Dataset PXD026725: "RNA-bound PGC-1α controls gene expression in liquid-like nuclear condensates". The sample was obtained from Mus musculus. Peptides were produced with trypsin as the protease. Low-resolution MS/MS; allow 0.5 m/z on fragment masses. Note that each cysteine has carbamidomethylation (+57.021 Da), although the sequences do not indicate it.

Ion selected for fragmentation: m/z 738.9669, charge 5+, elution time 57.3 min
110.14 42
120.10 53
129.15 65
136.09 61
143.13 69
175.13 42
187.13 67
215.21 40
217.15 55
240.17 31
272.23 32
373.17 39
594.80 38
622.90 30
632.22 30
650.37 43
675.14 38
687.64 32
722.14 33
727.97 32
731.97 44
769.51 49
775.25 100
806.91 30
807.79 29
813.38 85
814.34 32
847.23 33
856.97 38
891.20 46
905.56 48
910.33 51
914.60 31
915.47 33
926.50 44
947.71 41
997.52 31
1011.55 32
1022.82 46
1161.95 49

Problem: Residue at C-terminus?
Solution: R, arginine.

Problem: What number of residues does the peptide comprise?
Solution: The peptide is 33 residues long.

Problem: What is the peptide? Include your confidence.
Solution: TLSSNKPQRPGFSHENIQGGGEPFQALYNYTPR
Assignment confidence: secure

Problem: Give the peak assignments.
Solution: immonium H (110.14), immonium F (120.10), immonium Y (136.09), y1 (175.13), a2 (187.13), b2 (215.21), y2 (272.23), y3 (373.17), y5 (650.37), b21+++ (731.97), b14++ (769.51), y14++ (806.91), y6 (813.38), y6 M+1 (814.34), b16++ (891.20), y7 (926.50), b17++ (947.71), y8 (997.52), b18++ (1011.55), b22++ (1161.95)